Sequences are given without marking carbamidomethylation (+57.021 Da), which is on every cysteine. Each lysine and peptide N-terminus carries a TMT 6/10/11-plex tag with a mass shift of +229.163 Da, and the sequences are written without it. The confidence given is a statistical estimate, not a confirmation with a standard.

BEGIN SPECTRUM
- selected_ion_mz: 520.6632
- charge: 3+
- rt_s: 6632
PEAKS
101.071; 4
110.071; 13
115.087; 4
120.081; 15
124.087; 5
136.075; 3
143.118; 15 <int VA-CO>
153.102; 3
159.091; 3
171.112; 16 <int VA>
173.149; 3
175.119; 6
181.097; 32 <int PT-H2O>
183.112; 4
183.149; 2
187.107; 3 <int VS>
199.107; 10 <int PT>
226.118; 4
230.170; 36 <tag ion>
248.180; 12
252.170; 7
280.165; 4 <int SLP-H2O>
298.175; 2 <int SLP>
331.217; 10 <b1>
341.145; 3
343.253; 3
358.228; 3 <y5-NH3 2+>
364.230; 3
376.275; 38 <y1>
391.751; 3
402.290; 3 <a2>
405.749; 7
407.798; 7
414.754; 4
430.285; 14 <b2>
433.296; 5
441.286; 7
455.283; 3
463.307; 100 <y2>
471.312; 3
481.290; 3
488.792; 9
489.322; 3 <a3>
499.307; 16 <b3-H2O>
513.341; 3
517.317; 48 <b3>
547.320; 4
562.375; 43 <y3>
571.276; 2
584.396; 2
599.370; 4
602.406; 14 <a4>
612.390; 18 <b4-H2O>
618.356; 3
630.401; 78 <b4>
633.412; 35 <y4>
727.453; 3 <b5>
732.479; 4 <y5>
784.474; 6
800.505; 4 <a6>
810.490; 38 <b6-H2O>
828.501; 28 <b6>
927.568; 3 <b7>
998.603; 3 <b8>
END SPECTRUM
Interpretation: TVSLPTVAVSK
Est. probability: 0.99
Formula: C65[13C]8H128N14[15N]2O20; Mass error: -1.4 ppm; Backbone bonds with an ion: 10 of 10; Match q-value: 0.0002; Order not shown by the fragments: none

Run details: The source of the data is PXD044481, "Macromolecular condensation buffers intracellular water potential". Species: Mus musculus. Recorded for this sample: material: primary lung fibroblasts; tmt channels: control, hypoosmotic, hyperosmotic, low temperature, high temperature (duplicates) mixed in one run. The protease used was trypsin. Instrument: Q Exactive; fragmentation: HCD.